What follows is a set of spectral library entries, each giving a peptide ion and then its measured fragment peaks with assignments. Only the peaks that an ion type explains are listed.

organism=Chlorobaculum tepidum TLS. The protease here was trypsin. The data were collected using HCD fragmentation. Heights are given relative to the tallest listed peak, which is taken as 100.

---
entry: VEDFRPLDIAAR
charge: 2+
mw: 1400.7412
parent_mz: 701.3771
productMz: [185.129, 201.123, 229.118, 229.129, 235.107, 245.076, 263.101, 326.171, 344.144, 430.277, 486.743, 529.809, 587.322, 619.316, 647.316, 651.841, 658.388, 692.857, 755.441, 857.446, 972.480, 1041.587, 1085.564, 1156.606, 1199.643, 1227.640, 1285.654]
ab: [4, 13, 7, 5, 3, 3, 3, 3, 7, 43, 3, 100, 9, 3, 7, 3, 3, 3, 41, 4, 41, 3, 6, 13, 6, 5, 3]
ion: ["internal IA", "a2", "b2", "y2-NH3", "internal DF-CO", "internal ED", "internal DF", "internal PLD", "b3", "y4", "b8^2+", "y9^2+", "y10^2+", "a5", "b5", "y11^2+", "y6", "parent-NH3^2+", "y7", "b7", "b8", "y9-NH3", "b9", "b10", "a11", "b11", "y11-NH3"]
Confidence in the match: firm

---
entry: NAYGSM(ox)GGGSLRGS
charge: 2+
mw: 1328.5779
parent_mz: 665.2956
productMz: [186.087, 221.091, 319.173, 331.140, 332.125, 349.151, 540.757, 572.754, 576.311, 633.330, 690.353, 773.390, 837.386, 860.420, 917.443, 924.419, 981.441, 1080.505, 1144.498]
ab: [70, 9, 8, 9, 7, 34, 10, 22, 13, 21, 100, 19, 17, 21, 82, 24, 72, 41, 21]
ion: ["b2", "internal YG", "y3", "b3-H2O", "b3-NH3", "b3", "y12-CH4SO^2+", "y12^2+", "y6", "y7", "y8", "y9-CH4SO", "y9", "y10-CH4SO", "y11-CH4SO", "y10", "y11", "y12-CH4SO", "y12"]
Confidence in the match: firm

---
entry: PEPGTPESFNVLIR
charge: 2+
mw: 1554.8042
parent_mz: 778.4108
productMz: [199.108, 209.092, 227.103, 234.123, 238.119, 256.129, 262.118, 271.177, 288.204, 314.135, 349.150, 384.260, 401.287, 482.223, 500.355, 528.794, 537.801, 575.247, 579.319, 588.327, 597.370, 607.831, 614.399, 656.356, 665.362, 674.314, 761.466, 848.498, 959.530, 977.541, 1056.585, 1057.571, 1074.593, 1175.643, 1214.648, 1232.663, 1311.710, 1312.691, 1329.714, 1440.747]
ab: [29, 2, 22, 1, 9, 19, 1, 2, 3, 3, 2, 1, 6, 3, 3, 4, 14, 3, 7, 3, 2, 2, 6, 3, 5, 4, 6, 34, 3, 19, 1, 2, 100, 7, 2, 18, 1, 2, 36, 2]
ion: ["a2", "b2-H2O", "b2", "internal FN-CO", "internal PGT-H2O", "internal PGT", "internal FN", "y2-NH3", "y2", "internal PES", "internal SFN", "y3-NH3", "y3", "b5", "y4", "y9-H2O^2+", "y9^2+", "internal PESFN", "y10-H2O^2+", "y10^2+", "y5-NH3", "y11-H2O^2+", "y5", "y12-H2O^2+", "y12^2+", "internal PESFNV", "y6", "y7", "y8-H2O", "y8", "y9-H2O", "y9-NH3", "y9", "y10", "y11-H2O", "y11", "y12-H2O", "y12-NH3", "y12", "y13-H2O"]
Confidence in the match: firm

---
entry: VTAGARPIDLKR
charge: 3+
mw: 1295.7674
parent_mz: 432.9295
productMz: [200.139, 201.123, 416.298, 513.315, 548.833, 599.357, 741.461]
ab: [27, 75, 43, 20, 100, 73, 34]
ion: ["y3-NH3^2+", "b2", "y3", "y9^2+", "y10^2+", "y11^2+", "y6"]
Confidence in the match: firm

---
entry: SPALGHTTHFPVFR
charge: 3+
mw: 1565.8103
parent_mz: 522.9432
productMz: [185.092, 195.088, 197.128, 238.119, 256.129, 259.658, 285.134, 305.161, 379.210, 421.257, 493.933, 518.309, 562.292, 571.298, 590.802, 599.810, 656.351, 665.377, 691.870, 802.435, 903.483, 1004.532]
ab: [37, 18, 7, 10, 43, 10, 15, 6, 6, 11, 17, 100, 9, 11, 10, 36, 26, 38, 36, 25, 35, 33]
ion: ["b2", "internal GH", "internal PV", "b3-H2O", "b3", "y4^2+", "internal HF", "y2-NH3", "internal ALGH", "y3", "y13^3+", "y4", "y9-H2O^2+", "y9^2+", "y10-H2O^2+", "y10^2+", "y11^2+", "y5", "y12^2+", "y6", "y7", "y8"]
Confidence in the match: firm

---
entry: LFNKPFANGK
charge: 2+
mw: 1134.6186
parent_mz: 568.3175
productMz: [186.124, 204.134, 217.133, 226.155, 233.165, 243.145, 245.129, 261.160, 262.118, 301.152, 316.166, 318.177, 372.187, 375.203, 389.214, 430.208, 438.241, 487.230, 503.262, 511.774, 536.283, 616.309, 633.335, 744.400, 761.430, 858.446, 875.472, 1005.513, 1022.538]
ab: [2, 11, 4, 3, 50, 17, 4, 21, 6, 3, 7, 10, 3, 3, 11, 9, 7, 3, 3, 13, 7, 16, 100, 3, 19, 9, 31, 5, 6]
ion: ["y2-H2O", "y2", "internal PF-CO", "internal KP", "a2", "internal NK", "internal PF", "b2", "internal FN", "y3-NH3", "internal PFA", "y3", "y4-NH3", "b3", "y4", "internal PFAN", "y8^2+", "internal PFANG", "y9-NH3^2+", "y9^2+", "y5", "y6-NH3", "y6", "y7-NH3", "y7", "y8-NH3", "y8", "y9-NH3", "y9"]
Confidence in the match: firm